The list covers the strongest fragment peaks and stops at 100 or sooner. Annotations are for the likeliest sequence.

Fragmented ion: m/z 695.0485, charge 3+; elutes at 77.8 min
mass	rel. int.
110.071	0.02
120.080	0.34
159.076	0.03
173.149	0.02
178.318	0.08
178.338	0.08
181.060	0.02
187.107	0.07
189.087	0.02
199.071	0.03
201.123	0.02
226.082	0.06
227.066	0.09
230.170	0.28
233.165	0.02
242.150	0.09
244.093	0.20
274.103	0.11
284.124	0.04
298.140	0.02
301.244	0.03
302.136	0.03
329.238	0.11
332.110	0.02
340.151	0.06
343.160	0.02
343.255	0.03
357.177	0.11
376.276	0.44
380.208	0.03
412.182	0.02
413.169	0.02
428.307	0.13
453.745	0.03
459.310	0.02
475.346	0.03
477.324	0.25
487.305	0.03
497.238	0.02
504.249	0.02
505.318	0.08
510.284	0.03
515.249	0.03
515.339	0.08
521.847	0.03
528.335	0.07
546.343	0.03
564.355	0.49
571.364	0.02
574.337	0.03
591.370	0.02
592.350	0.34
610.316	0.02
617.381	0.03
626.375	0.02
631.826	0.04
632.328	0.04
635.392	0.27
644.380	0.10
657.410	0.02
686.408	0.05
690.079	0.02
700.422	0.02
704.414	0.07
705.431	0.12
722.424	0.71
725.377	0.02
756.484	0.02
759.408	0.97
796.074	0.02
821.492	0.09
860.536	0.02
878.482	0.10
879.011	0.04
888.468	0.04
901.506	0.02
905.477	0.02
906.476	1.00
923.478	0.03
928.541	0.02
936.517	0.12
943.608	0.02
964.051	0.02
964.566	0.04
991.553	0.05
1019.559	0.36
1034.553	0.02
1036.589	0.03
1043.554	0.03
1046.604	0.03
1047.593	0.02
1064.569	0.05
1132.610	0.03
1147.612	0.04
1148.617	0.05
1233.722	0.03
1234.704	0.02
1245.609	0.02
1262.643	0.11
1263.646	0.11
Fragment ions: [(376.276, "y1 +K[+229.1629]"), (477.324, "y2 +T"), (564.355, "y3 +S"), (635.392, "y4 +A"), (722.424, "y5 +S"), (821.492, "y6 +V"), (936.517, "y7 +D"), (1064.569, "y8 +Q"), (329.238, "b1 +[+229.1629]-V"), (428.307, "b2 +V"), (515.339, "b3 +S"), (644.380, "b4 +E"), (759.408, "b5 +D"), (906.476, "b6 +F"), (1019.559, "b7 +L"), (1147.612, "b8 +Q"), (1262.643, "b9 +D"), (459.310, "y2-H2O"), (546.343, "y3-H2O"), (617.381, "y4-H2O"), (704.414, "y5-H2O"), (626.375, "b4-H2O"), (888.468, "b6-H2O"), (1245.609, "b9-NH3"), (301.244, "a1"), (878.482, "a6"), (159.076, "int SA"), (187.107, "int VS"), (189.087, "int ST"), (242.150, "int LQ"), (244.093, "int QD"), (284.124, "int DVS-H2O"), (302.136, "int DVS"), (332.110, "int SED"), (343.160, "int QDV"), (357.177, "int LQD"), (120.080, "immonium F"), (230.170, "whole tag"), (1148.617, "b8 13C"), (1263.646, "b9 13C")]
Proposed peptide: [+229.1629]-VVSEDFLQDVSASTK[+229.1629] [firm]
Chemical formula: C86[13C]8H153N19[15N]2O31 | Calculated monoisotopic mass: 2082.1250 Da | Matched intensity: 75% | Bonds covered: 14 of 14 | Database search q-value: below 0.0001 | Taxon: Homo sapiens | Order not fixed by the main ion series: none

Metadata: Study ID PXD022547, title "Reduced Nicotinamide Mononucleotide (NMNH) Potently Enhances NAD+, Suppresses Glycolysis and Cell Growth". Sample from Homo sapiens. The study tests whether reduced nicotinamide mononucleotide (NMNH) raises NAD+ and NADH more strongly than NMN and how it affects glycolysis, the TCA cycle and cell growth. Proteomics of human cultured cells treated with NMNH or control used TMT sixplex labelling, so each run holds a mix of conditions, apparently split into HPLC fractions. The proteins were cleaved with trypsin. The peptide ions were fragmented by HCD; the mass spectrometer was Orbitrap Fusion Lumos.